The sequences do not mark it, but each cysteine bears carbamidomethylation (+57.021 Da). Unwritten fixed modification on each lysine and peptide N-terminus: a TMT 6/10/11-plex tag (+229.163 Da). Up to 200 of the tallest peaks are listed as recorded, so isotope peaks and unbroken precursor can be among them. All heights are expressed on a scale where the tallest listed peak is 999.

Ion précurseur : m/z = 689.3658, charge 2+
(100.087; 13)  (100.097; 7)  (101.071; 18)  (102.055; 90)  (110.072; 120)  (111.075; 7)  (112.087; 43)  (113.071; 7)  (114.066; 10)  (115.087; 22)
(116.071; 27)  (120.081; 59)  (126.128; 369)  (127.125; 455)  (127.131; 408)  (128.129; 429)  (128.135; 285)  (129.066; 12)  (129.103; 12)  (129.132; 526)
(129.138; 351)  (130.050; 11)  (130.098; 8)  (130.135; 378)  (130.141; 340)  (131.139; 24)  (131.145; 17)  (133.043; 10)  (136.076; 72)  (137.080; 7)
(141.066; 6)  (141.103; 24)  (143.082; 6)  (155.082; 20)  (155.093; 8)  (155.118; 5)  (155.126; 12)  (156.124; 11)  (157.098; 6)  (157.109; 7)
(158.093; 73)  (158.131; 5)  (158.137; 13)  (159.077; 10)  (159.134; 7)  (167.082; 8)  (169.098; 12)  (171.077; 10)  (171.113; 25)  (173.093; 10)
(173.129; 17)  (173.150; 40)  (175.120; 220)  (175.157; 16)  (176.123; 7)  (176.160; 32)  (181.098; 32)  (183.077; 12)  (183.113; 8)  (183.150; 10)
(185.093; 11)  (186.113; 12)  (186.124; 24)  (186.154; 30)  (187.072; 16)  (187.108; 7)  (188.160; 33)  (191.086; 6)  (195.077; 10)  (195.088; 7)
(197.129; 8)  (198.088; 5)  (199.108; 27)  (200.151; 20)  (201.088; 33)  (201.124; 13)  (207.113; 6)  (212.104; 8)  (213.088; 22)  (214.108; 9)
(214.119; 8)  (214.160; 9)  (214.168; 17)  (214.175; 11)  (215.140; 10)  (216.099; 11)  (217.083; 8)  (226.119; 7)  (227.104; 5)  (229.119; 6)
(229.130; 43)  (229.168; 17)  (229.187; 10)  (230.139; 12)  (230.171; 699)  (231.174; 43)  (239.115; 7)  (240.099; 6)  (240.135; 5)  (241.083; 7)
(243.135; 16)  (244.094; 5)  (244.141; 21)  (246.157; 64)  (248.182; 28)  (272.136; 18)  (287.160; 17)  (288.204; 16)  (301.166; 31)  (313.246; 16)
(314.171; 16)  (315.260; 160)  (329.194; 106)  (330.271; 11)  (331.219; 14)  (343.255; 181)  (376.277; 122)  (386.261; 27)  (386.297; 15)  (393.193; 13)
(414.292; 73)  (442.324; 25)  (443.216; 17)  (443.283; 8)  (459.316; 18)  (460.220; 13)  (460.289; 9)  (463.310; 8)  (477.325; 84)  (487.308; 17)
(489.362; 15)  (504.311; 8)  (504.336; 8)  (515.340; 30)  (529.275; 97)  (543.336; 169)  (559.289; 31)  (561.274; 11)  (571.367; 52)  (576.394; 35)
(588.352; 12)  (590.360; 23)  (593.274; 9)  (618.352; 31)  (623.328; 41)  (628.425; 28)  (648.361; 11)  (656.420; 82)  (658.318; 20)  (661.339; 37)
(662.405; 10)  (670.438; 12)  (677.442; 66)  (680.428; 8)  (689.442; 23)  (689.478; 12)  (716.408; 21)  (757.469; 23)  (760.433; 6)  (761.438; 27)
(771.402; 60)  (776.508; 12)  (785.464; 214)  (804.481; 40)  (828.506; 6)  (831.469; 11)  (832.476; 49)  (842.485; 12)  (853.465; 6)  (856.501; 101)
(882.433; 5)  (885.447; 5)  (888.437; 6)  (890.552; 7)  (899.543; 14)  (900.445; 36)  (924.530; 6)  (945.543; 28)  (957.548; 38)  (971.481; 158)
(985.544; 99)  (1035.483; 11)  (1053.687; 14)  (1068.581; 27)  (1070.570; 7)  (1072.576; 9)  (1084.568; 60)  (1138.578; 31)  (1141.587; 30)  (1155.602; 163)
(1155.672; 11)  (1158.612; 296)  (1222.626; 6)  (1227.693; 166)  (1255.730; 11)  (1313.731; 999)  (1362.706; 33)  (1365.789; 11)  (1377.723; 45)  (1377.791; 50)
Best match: IAEIEAEM(ox)AR, high, 99%
Mass error: -0.2 ppm; Backbone bonds with an ion: 9 of 9; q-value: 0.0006; Protein's organism: Homo sapiens; Order not fixed by the main ion series: none
Peak assignments:
  175.120 y1 +R
  246.157 y2 +A
  393.193 y3 +M(ox)
  593.274 y5 +AE
  1035.483 y9
  343.255 b1 +I
  414.292 b2 +A
  543.336 b3 +E
  656.420 b4 +I
  785.464 b5 +E
  856.501 b6 +A
  985.544 b7 +E
  157.109 y1-18
  158.093 y1-17
  229.130 y2-17
  329.194 y3-64
  529.275 y5-64
  658.318 y6-64
  771.402 y7-64
  900.445 y8-64
  971.481 y9-64
  1068.581 b8-64
  315.260 a1
  386.297 a2
  515.340 a3
  628.425 a4
  757.469 a5
  828.506 a6
  957.548 a7
  1377.723 p
  314.171 int. AEI
  443.216 int. AEIE
  102.055 immonium E
  112.087 immonium R-17
  230.171 cleaved tag
  126.128 tag reporter
  127.125 tag reporter
  127.131 tag reporter
  128.129 tag reporter
  128.135 tag reporter
  129.132 tag reporter
  129.138 tag reporter
  130.135 tag reporter
  130.141 tag reporter
  131.139 tag reporter
  131.145 tag reporter
  176.123 y1 13C
  231.174 cleaved tag 13C

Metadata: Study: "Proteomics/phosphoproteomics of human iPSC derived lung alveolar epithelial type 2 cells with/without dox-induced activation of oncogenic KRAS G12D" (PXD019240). Sample origin: Homo sapiens. Recorded for this sample: strain: iPSC line with NKX2-1 GFP and SFTPC tdTomato reporters; material: iPSC-derived alveolar epithelial type 2 cells; genotype: doxycycline-inducible KRAS G12D in AAVS1; extract: whole proteome; tmt mix: doxycycline vs vehicle. Protein digestion was performed with trypsin. Source instrument: Q Exactive HF-X. Charge deconvolution was applied to those fragments whose charge was readable.